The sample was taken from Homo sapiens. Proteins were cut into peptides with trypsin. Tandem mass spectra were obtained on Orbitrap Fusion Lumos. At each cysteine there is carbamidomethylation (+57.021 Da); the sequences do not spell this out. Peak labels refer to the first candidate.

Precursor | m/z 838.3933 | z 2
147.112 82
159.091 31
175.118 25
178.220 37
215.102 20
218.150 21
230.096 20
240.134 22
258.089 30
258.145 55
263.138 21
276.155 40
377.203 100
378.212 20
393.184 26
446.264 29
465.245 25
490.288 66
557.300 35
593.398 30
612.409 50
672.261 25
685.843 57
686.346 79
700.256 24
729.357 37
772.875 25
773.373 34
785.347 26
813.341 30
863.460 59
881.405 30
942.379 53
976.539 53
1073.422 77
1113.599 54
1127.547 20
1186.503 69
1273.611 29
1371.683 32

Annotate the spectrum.
y1 +K = 147.112; y2 +E = 276.155; y3 +T = 377.203; y4 +L = 490.288; y7 +EMI = 863.460; y8 +I = 976.539; y9 +H = 1113.599; y9(2+) = 557.300; y10 +C = 1273.611; y11(2+) +P = 685.843; y12(2+) +S = 729.357; y13(2+) +S = 772.875; b6 = 700.256; b7 +I = 813.341; b8 +E = 942.379; b9 +M = 1073.422; b10 +I = 1186.503; y2-H2O = 258.145; a6 = 672.261; a7 = 785.347; internal-PC-CO = 230.096; internal-PC = 258.089; y11(2+) M+1 = 686.346; y13(2+) M+1 = 773.373

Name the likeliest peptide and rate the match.
MSSPCHIEMILTEK
How sure: confident, 99%